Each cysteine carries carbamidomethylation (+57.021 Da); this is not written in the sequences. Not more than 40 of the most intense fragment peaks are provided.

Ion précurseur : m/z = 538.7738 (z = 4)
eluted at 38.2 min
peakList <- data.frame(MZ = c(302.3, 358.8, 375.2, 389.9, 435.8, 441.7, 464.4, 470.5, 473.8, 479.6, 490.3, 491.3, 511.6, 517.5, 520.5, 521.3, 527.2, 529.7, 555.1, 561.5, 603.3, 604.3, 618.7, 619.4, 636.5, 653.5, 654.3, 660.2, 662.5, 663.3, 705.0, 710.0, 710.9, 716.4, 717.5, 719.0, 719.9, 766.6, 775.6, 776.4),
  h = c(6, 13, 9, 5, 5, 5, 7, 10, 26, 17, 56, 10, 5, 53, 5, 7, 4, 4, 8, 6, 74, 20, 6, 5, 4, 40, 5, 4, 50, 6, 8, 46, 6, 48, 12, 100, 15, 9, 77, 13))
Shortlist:
1. GHHYAIVDEVDSILIDEAR - 0.99
Modified residues: none
Calculated mass: 2151.0596 Da
Precursor mass error: +3.0 ppm
Matched intensity: 80%
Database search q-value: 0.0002
Neutral mass: 2151.066 Da
Order taken from the database: G1-V7, D8-V10, D11-S12, E17-R19
Fragment matches:
b13(2+) 719.0
b14(2+) 775.6
y5 603.3
y4 490.3
b14(3+) 517.5
b12(2+) 662.5
y6 716.4
b13-18(2+) 710.0
y17(3+) or b12-18(2+) 653.5
y5 isotope 604.3
b13(3+) 479.6
y6(2+) 358.8
y6 isotope 717.5
y4 isotope 491.3
b14-18(2+) 766.6
y3 375.2
y5(2+) 302.3
b10(2+) 561.5
b7(2+) 389.9

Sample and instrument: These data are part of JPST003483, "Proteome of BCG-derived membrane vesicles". Biological source: Mycobacterium tuberculosis variant bovis BCG. Conditions of this sample: strain: BCG; material: membrane vesicles; extract: SDS-PAGE in-gel tryptic digest. Proteolytic enzyme: trypsin. Instrument for these spectra: LTQ Orbitrap Velos Pro. The fragment scans are low resolution (about ±0.5 m/z).